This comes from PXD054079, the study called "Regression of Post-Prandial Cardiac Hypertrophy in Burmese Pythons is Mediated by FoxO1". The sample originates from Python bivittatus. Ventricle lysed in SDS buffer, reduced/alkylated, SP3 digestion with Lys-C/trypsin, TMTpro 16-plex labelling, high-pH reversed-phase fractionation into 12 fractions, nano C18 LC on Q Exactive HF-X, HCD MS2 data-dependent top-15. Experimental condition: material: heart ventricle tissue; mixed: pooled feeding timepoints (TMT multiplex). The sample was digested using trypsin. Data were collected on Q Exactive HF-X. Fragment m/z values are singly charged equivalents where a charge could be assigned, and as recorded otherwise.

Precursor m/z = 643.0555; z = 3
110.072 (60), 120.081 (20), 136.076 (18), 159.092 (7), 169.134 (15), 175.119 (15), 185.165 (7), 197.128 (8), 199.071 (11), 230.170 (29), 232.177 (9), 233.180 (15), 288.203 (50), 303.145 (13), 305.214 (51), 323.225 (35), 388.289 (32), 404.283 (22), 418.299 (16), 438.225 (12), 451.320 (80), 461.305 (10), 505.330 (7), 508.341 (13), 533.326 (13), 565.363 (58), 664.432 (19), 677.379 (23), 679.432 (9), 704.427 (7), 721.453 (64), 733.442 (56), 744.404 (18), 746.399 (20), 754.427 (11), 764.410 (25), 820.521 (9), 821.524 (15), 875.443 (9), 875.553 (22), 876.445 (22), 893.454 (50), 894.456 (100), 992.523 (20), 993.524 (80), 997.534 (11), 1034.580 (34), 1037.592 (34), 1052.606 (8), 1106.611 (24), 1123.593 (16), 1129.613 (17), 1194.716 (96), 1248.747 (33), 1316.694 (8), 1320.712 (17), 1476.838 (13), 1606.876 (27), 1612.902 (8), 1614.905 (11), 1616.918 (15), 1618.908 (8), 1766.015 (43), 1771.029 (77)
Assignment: [TMTpro]-VTLN[Deamidated]YRPVIDK[TMTpro] 0.98
Monoisotopic mass: 1926.1435 Da | Precursor mass error: +0.6 ppm | Intensity explained: 22% | From protein: Succinate dehydrogenase [ubiquinone] flavoprotein subunit, mitochondrial (LOC103055336, A0A9F2RA87) | Residues: 412-422 | Measured neutral mass: 1926.145 Da | Stretches of unproven order: L3-N4, Y5-R6, P7-V8, I9-D10
Fragment assignments:
1194.72	y_7
451.32	y_1
733.44	b_4
305.21	tag ion
404.28	b_1
875.55	y_5
136.08	immonium Y
1476.84	b_10
679.43	y_3
1052.61	b_6
505.33	b_2